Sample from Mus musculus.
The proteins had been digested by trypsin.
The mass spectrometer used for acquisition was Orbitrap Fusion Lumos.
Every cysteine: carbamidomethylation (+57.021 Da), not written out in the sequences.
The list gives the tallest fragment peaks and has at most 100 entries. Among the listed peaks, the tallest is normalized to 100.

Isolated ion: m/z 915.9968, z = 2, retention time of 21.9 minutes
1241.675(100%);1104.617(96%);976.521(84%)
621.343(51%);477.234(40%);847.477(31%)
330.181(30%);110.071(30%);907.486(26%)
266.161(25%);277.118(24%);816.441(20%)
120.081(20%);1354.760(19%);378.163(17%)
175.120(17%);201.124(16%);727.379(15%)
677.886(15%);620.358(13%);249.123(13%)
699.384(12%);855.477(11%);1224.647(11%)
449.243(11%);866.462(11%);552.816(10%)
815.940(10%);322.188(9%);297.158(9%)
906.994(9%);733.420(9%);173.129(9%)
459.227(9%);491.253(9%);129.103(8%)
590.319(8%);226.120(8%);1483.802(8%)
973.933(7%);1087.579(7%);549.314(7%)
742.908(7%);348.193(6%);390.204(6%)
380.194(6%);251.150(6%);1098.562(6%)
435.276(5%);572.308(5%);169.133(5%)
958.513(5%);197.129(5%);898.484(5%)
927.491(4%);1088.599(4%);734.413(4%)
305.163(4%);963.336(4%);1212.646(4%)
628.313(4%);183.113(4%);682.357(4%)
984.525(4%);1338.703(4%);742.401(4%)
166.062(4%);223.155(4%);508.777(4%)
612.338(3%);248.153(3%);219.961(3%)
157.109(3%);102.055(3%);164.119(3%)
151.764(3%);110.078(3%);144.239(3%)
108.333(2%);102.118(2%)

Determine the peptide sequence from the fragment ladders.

Precursor m/z 915.9968 at 2+ works out to 1829.979 Da neutral mass.

The y-ion series, read from the C-terminus, with a start of 19.018 (water plus a proton):
y1 175.120: +156.102 = R
y2 322.188: +147.068 = F
y3 435.276: +113.088 = L/I
y4 549.314: +114.038 = N
y5 620.358: +71.044 = A
y7 847.477: +227.119 = a gap that could be A + R, or L/I + N, or Q + V
y8 976.521: +129.044 = E
y9 1104.617: +128.096 = K
y10 1241.675: +137.058 = H
y11 1354.760: +113.085 = L/I
y12 1483.802: +129.042 = E
MH+ exceeds the last y ion by 347.18, corresponding to a gap, left open

The b-ion series, read from the N-terminus, with a start of 1.007 (one proton):
b2 201.124: +200.117 = a gap that could be L/I + S, or T + V
b3 348.193: +147.069 = F
b4 477.234: +129.041 = E
b5 590.319: +113.085 = L/I
b6 727.379: +137.060 = H
b7 855.477: +128.098 = K
b8 984.525: +129.048 = E
b9 1098.562: +114.037 = N

Across the two ladders, b 1098.562 to the complement of y 620.358: 113.07 = L/I

Partial sequence: {200.117}FELHKENLANLFR. L stands for leucine or isoleucine, which have the same mass.

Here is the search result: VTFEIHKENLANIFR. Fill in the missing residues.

200.117 Da is VT, whose residues add up to 200.116.
Its calculated mass is 1829.979 Da, and the precursor gives 1829.979.

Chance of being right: 99%
Explained peaks:
| m/z | ion |
|---|---|
| 102.06 | Imm-E |
| 110.07 | Imm-H |
| 120.08 | Imm-F |
| 157.11 | y1-H2O |
| 173.13 | a2 |
| 175.12 | y1 |
| 183.11 | b2-H2O |
| 201.12 | b2 |
| 223.16 | internal-IH-CO |
| 249.12 | internal-TF |
| 251.15 | internal-IH |
| 266.16 | internal-HK |
| 277.12 | internal-FE |
| 305.16 | y2-NH3 |
| 322.19 | y2 |
| 330.18 | b3-H2O |
| 348.19 | b3 |
| 380.19 | internal-EIH |
| 390.20 | internal-FEI |
| 435.28 | y3 |
| 449.24 | a4 |
| 459.23 | b4-H2O |
| 477.23 | b4 |
| 491.25 | internal-TFEI |
| 549.31 | y4 |
| 552.82 | y9(2+) |
| 572.31 | b5-H2O |
| 590.32 | b5 |
| 612.34 | y10-H2O(2+) |
| 620.36 | y5 |
| 621.34 | y10(2+) |
| 677.89 | y11(2+) |
| 699.38 | a6 |
| 727.38 | b6 |
| 742.40 | y12(2+) |
| 815.94 | y13(2+) |
| 847.48 | y7 |
| 855.48 | b7 |
| 866.46 | y14(2+) |
| 906.99 | precursor-H2O(2+) |
| 907.49 | precursor-NH3(2+) |
| 958.51 | y8-H2O |
| 976.52 | y8 |
| 984.53 | b8 |
| 1087.58 | y9-NH3 |
| 1098.56 | b9 |
| 1104.62 | y9 |
| 1224.65 | y10-NH3 |
| 1241.68 | y10 |
| 1354.76 | y11 |
| 1483.80 | y12 |